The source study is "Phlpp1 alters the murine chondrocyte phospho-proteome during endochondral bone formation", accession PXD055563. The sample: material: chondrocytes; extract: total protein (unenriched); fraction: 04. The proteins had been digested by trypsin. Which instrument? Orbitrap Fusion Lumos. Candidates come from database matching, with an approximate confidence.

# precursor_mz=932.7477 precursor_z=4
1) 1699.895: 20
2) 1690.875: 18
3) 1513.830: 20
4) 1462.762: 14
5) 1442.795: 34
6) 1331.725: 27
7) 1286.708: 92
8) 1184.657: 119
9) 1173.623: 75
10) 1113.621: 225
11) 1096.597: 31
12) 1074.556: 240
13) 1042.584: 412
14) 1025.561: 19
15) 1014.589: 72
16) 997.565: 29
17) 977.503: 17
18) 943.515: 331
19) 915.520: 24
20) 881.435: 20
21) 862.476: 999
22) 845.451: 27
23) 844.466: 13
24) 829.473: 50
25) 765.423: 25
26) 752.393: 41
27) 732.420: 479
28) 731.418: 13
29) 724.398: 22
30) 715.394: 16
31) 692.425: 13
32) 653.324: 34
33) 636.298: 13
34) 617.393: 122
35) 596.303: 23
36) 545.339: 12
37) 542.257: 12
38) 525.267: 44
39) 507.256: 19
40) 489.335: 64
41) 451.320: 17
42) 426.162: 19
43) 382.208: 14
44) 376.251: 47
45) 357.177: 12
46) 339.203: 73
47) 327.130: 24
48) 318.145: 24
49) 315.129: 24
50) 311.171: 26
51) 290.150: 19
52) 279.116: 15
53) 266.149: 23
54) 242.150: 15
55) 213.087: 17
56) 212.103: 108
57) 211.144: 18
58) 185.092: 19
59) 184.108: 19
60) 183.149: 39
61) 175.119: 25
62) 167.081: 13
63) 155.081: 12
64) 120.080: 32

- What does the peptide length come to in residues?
  A total of 33 residues.

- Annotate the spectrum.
    175.12 y1
  545.34 y5
  765.42 y7
  862.48 y8
  977.50 y9
  1074.56 y10
  1173.62 y11
  1286.71 y12
  1442.80 y14
  1513.83 y15
  1699.90 y17
  376.25 b1
  489.34 b2
  617.39 b3
  732.42 b4
  829.47 b5
  943.52 b6
  1042.58 b7
  1113.62 b8
  1184.66 b9
  1331.73 b10
  1462.76 b11
  1690.88 b13
  844.47 y8-H2O
  845.45 y8-NH3
  715.39 b4-NH3
  1025.56 b7-NH3
  1096.60 b8-NH3
  915.52 a6
  1014.59 a7
  155.08 internal PG
  183.15 internal PI-CO
  184.11 internal PN-CO
  185.09 internal DP-CO
  211.14 internal PI
  212.10 internal PN
  213.09 internal DP
  242.15 internal LQ
  279.12 internal FM
  290.15 internal AAF
  311.17 internal PNV
  315.13 internal QGE
  318.15 internal PGY
  327.13 internal DPN
  339.20 internal PIQ
  357.18 internal LQD
  382.21 internal PNVA
  525.27 internal PIQGE
  596.30 internal PIQGEA
  120.08 imm F

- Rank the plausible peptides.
  [TMTpro]-ALQDPNVAAFMVEPIQGEAGVIVPDPGYLTGVR
Certainty: 0.99
Not ruled out: none close

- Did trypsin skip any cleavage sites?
  No missed cleavages.

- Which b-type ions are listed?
  b1, b2, b3, b4, b5, b6, b7, b8, b9, b10, b11 and b13.

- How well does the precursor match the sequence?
  m/z (calc) = 932.7477; error = 0.0 ppm.

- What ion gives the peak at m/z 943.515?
  The peak at m/z 943.515 is assigned to b6, which represents the first 6 residues (ALQDPN), charge 1+.